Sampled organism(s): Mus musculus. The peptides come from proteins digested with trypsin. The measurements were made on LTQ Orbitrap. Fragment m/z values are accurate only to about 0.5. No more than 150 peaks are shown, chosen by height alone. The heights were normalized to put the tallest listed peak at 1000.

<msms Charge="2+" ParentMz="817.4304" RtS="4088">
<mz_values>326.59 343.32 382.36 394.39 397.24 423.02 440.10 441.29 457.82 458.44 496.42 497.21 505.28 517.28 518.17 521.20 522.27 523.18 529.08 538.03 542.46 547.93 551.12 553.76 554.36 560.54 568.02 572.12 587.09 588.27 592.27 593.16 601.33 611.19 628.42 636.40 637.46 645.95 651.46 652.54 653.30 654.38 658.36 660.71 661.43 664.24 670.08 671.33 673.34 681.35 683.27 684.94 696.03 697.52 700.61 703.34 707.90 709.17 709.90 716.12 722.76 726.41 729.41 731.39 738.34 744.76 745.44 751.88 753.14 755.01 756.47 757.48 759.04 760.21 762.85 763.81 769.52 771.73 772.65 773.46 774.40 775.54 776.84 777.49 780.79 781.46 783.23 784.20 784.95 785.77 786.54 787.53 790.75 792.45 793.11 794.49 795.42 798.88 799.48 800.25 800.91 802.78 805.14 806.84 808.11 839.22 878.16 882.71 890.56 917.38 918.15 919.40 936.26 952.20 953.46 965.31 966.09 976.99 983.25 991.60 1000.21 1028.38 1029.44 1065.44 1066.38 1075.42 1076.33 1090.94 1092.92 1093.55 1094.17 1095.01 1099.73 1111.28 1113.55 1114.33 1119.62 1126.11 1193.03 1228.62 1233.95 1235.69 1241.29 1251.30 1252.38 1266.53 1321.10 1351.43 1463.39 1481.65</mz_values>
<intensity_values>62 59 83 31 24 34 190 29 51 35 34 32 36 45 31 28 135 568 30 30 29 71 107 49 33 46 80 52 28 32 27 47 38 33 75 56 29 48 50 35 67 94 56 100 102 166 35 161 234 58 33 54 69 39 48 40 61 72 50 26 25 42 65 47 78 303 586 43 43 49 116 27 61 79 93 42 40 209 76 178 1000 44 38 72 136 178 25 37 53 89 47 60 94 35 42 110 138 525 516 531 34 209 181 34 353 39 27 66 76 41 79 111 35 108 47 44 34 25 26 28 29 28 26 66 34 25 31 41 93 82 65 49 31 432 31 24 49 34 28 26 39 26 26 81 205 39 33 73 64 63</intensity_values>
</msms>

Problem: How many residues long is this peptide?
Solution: 14 residues long.

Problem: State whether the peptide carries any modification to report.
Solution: Yes. Present: carbamidomethylation on C13 and a heavy SILAC label on K14.

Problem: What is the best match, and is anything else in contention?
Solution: NPAVWLNTSQPLC(+57.02)K(+6.02)
Confidence: very high, 99%
Next best: none found

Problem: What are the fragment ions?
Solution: 523.18 y4; 1111.28 b10; 808.11 parent-H2O^2; 1252.38 y10; 664.24 b6-NH3; 795.42 b7; 551.12 b5-NH3; 1093.55 b10-H2O; 738.34 y6; 653.30 a6; 1481.65 b13; 681.35 b6; 965.31 b9-H2O; 839.22 y7; 983.25 b9

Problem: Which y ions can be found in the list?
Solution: y4, y6, y7 and y10.

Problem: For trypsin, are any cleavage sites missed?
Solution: None were missed.

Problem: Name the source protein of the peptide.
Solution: Methyl-CpG-binding domain protein 2 (Mbd2, Q9Z2E1), residues 350 to 363.